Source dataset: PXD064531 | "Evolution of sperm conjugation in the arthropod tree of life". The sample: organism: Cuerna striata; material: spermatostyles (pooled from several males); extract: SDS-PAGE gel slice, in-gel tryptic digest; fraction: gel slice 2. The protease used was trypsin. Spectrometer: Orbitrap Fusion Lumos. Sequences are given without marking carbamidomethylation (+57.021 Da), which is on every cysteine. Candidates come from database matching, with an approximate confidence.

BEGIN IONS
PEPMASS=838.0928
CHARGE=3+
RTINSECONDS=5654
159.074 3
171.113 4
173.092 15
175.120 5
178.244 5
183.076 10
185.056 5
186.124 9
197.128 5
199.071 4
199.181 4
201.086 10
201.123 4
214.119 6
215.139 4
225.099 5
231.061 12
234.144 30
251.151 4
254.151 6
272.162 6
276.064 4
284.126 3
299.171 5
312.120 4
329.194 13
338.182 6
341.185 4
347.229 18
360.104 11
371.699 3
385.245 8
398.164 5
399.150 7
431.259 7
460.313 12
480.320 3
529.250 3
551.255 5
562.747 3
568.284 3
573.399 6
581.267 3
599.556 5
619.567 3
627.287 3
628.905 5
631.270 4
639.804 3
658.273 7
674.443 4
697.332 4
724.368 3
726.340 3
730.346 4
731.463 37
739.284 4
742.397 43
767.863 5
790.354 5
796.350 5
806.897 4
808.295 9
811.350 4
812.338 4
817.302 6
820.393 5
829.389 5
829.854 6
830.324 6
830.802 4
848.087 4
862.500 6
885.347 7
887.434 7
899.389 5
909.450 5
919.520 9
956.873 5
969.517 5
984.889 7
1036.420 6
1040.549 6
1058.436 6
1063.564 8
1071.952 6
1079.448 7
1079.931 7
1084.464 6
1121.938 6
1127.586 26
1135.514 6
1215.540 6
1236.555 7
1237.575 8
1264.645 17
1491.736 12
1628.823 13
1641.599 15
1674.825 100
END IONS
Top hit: DDELNALLHNIHSANIPGHLYR
Confidence: confident, 99%
Mods: none
Elemental formula: C110H170N34O34
Bond coverage: 13 of 21
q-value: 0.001
Protein match: Fatty acid synthase (g.38084, A0A1B6FRX1)
Measured neutral mass: 2511.257 Da
Residues the ladder does not order: L4-A6, H9-N10, P17-L20
Peaks accounted for:
  742.397 y6
  1127.586 y10
  1264.645 y11
  1628.823 y14
  231.061 b2
  360.104 b3
  658.273 b6
  338.182 y2
  1040.549 y9
  1135.514 b10
  820.393 b15-18^2+
  969.517 y8
  175.120 y1
  299.171 int(LNA)
  829.389 b15^2+
  568.284 int(PGHLY)
  371.699 y6^2+